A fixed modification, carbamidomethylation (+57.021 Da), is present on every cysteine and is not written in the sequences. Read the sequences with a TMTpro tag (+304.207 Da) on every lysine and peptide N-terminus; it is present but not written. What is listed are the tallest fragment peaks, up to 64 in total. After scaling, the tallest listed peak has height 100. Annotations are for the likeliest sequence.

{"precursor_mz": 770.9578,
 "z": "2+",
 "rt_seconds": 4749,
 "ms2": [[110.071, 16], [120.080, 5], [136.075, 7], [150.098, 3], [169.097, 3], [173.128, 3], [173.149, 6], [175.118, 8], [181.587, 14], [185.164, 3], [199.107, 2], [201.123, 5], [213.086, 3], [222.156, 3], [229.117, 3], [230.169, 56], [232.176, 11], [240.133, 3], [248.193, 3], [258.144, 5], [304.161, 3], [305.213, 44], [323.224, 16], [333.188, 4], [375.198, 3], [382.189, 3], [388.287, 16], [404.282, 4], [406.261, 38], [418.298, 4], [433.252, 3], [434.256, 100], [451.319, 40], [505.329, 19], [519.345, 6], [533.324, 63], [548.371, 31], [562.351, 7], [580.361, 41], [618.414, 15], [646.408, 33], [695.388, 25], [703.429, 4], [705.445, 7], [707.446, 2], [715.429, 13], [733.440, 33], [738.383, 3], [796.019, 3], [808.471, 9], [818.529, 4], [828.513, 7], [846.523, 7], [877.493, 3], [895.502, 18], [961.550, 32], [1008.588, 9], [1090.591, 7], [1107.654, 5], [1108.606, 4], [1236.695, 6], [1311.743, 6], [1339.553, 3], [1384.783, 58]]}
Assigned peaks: 434.256 is b1, 533.324 is b2, 305.213 is intact tag, 580.361 is y2, 451.319 is y1, 406.261 is a1, 646.408 is b3, 733.440 is b4, 961.550 is b6, 695.388 is y3, 505.329 is a2, 895.502 is y5, 618.414 is a3, 715.429 is b4-H2O, 808.471 is y4, 1008.588 is y6, 828.513 is b5-H2O, 562.351 is y2-H2O, 705.445 is a4, 1090.591 is b7, 846.523 is b5, 1107.654 is y7, 201.123 is int. LS, 818.529 is a5, 229.117 is int. LD, 173.128 is int. LS-CO, 877.493 is y5-H2O
Peptide call: EVLSLDEK (very strong)
Calculated mass: 1539.9005 Da | Share of listed intensity explained: 64% | Cleavages seen: 7 of 7 | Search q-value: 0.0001 | From protein: Glutamine--fructose-6-phosphate aminotransferase [isomerizing] 2 (Gfpt2, Q9Z2Z9) | Location: 520-527 | Taxon: Mus musculus | Neutral mass: 1539.901 Da | Residues whose order the peaks leave open: none

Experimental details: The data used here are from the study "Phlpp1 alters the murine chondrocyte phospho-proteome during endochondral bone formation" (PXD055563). Sample organism: Mus musculus. The sample: material: chondrocytes; extract: total protein (unenriched); fraction: 11. Digested with trypsin. Instrument: Orbitrap Fusion Lumos.